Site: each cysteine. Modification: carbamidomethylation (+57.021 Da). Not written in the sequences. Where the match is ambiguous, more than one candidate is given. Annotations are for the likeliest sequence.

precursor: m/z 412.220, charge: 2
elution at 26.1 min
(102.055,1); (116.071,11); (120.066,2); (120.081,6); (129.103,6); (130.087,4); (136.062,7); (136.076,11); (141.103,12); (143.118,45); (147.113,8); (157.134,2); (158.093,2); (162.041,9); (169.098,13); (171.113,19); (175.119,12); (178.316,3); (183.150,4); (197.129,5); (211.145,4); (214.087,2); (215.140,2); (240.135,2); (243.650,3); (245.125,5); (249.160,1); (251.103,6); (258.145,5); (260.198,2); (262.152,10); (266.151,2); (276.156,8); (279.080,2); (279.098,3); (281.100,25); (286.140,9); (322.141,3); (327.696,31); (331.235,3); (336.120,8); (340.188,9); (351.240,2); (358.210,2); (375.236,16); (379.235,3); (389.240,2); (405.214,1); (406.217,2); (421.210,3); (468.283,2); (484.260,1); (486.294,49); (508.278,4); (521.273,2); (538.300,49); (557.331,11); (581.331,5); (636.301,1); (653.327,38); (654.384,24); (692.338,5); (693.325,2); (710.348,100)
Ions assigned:
175.119	y1
262.152	y2
375.236	y3
538.300	y4
653.327	y5
710.348	y6
171.113	b2
286.140	b3
158.093	y1-NH3
245.125	y2-NH3
358.210	y3-NH3
521.273	y4-NH3
636.301	y5-NH3
692.338	y6-H2O
693.325	y6-NH3
143.118	a2
258.145	a3
251.103	int. DY-CO
279.098	int. DY
336.120	int. GDY
136.076	imm Y
Leading candidate: LGDYLSR, firm
Modified residues: none
Calculated mass: 822.4236 Da
Cleavage: one end was not made by the enzyme
Order taken from the database: none

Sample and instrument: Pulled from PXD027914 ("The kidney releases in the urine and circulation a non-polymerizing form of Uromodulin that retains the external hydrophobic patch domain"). The sample comes from Homo sapiens. The proteins had been digested by trypsin. Which fragmentation method? HCD.